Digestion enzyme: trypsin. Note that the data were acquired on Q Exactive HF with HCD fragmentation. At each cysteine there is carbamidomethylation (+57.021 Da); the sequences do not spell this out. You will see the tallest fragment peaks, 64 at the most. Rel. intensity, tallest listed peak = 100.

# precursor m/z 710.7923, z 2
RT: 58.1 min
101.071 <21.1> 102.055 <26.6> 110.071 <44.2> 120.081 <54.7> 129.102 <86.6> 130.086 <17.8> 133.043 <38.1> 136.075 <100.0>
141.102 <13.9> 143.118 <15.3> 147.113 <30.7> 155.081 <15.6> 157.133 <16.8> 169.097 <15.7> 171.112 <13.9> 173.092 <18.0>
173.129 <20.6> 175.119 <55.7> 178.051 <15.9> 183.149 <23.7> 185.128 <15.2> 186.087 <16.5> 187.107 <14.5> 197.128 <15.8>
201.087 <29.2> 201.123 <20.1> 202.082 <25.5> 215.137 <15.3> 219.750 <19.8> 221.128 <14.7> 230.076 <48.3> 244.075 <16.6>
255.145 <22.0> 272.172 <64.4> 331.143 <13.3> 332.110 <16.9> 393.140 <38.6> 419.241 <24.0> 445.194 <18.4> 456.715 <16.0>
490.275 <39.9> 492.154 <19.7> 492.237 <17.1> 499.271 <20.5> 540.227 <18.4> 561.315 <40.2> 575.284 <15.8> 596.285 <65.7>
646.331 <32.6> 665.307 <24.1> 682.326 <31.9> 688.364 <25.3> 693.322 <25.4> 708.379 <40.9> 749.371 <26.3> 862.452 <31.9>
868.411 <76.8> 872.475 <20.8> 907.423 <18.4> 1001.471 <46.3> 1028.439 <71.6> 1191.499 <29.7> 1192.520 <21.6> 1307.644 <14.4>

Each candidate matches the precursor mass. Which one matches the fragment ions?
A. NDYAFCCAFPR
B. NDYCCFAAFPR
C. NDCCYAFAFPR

Option: B; peptide: NDYCCFAAFPR.

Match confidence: confident
Explained peaks:
120.081: F immonium
133.043: C(cam) immonium
136.075: Y immonium
175.119: y1
202.082: a2
230.076: b2
255.145: y2-NH3
272.172: y2
393.140: b3
419.241: y3
490.275: y4
561.315: y5
708.379: y6
868.411: y7
1028.439: y8
1191.499: y9